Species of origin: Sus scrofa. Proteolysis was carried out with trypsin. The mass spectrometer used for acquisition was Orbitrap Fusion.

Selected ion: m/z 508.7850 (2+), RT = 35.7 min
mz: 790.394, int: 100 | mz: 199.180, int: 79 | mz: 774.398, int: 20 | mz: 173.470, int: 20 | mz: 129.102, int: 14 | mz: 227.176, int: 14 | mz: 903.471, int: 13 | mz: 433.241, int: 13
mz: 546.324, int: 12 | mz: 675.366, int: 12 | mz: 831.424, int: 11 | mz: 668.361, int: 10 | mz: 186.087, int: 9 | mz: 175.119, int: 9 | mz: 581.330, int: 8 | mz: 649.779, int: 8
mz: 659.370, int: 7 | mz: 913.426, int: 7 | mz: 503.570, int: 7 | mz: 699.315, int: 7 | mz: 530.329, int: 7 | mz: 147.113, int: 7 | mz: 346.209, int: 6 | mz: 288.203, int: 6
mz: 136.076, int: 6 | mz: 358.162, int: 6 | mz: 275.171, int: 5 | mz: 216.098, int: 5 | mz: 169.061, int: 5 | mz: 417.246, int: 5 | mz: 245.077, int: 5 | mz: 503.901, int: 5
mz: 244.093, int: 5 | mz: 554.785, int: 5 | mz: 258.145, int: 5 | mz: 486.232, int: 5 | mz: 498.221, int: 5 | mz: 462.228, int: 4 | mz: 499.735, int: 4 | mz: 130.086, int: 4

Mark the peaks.
147.113 → y1 +K
275.171 → y2 +Q
346.209 → y3 +A
433.241 → y4 +S
546.324 → y5 +L
675.366 → y6 +E
790.394 → y7 +N(deam)
903.471 → y8 +I
227.176 → b2 +LI
129.102 → y1-H2O
130.086 → y1-NH3
258.145 → y2-NH3
199.180 → a2
245.077 → internal-N(deam)E
358.162 → internal-IN(deam)E

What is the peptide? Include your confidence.
LIN(deam)ELSAQK - 0.99

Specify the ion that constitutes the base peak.
The m/z 790.394 peak is y7, meaning the last 7 residues (NELSAQK), charge 1+.

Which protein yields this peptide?
Myosin-4 (MYH4, Q9TV62), residues 1271 to 1279; the same sequence is also encoded elsewhere (other genes: 9).

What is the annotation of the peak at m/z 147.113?
For m/z 147.113, the assignment is y1: the last residue (K), charge 1+.

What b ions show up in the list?
b2.